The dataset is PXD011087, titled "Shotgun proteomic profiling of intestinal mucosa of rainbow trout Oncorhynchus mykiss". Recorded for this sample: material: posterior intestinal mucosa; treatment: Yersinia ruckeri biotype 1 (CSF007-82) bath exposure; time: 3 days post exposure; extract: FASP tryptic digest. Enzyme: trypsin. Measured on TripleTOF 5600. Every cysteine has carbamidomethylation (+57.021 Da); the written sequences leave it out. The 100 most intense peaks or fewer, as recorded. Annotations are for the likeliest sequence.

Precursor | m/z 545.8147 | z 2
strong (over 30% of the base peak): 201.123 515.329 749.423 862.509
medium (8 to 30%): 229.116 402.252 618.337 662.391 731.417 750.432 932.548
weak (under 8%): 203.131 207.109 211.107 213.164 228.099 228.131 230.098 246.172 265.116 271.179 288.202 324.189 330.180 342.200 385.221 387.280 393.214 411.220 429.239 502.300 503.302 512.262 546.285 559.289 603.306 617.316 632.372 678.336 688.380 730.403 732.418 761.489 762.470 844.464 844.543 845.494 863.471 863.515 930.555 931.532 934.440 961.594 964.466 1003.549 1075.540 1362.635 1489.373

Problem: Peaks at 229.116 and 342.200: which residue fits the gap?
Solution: Observed 113.084, residue mass 113.084, matched to leucine or isoleucine (L/I).

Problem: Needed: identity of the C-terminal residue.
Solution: Arginine, i.e. R.

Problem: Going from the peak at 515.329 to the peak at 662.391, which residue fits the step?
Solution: The match is phenylalanine (F): gap 147.062, residue mass 147.068.

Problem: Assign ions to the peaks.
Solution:
288.202: y2
402.252: y3
515.329: y4
662.391: y5
749.423: y6
862.509: y7
961.594: y8
229.116: b2
342.200: b3
429.239: b4
271.179: y2-17
385.221: y3-17
731.417: y6-18
845.494: y7-17
211.107: b2-18
324.189: b3-18
411.220: b4-18
201.123: a2
228.131: int(IN)
732.418: y6-18 13C
750.432: y6 13C
863.515: y7 13C

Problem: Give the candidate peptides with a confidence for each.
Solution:
#1 EVISFINIR (99%)